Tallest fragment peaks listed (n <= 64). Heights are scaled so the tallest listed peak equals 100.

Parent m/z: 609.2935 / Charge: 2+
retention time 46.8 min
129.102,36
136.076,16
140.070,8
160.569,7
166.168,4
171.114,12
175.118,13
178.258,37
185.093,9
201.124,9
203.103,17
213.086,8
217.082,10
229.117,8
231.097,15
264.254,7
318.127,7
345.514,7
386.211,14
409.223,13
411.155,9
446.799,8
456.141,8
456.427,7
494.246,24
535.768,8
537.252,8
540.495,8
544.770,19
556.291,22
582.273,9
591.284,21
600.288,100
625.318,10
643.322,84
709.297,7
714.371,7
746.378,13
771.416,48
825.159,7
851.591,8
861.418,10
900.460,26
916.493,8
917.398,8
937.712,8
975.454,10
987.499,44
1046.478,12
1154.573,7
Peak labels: 175.12 is y1 +R; 409.22 is y3 +FS; 556.29 is y4 +F; 643.32 is y5 +S; 771.42 is y6 +K; 386.21 is y6^2+; 900.46 is y7 +E; 987.50 is y8 +S; 494.25 is y8^2+; 544.77 is y9^2+ +T; 231.10 is b2 +ET; 318.13 is b3 +S; 625.32 is y5-H2O; 535.77 is y9-H2O^2+; 213.09 is b2-H2O; 203.10 is a2; 600.29 is p-H2O^2+; 217.08 is SE internal
Proposed peptide: ETSEKSFFSR
Reliability: 99%
Calculated monoisotopic mass: 1216.5724 Da; Error: +0.0 ppm; Explained intensity: 58%; Cleavages seen: 8 of 9; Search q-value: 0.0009; Protein: CDK5 regulatory subunit-associated protein 2 (CDK5RAP2, Q96SN8); Neutral mass: 1216.572 Da; Residues whose order the peaks leave open: F8-S9

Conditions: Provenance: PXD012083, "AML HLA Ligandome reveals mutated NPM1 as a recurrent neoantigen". The sample analysed here came from Homo sapiens. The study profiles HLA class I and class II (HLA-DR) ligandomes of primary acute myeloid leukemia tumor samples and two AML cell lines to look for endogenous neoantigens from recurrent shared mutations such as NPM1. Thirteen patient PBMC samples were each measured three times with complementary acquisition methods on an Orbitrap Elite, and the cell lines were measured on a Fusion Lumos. Recorded for this sample: clinical group: acute myeloid leukemia; extract: HLA-bound peptides (immunoprecipitation). Peptides analyzed as is, no protease digest. Frag. method: HCD.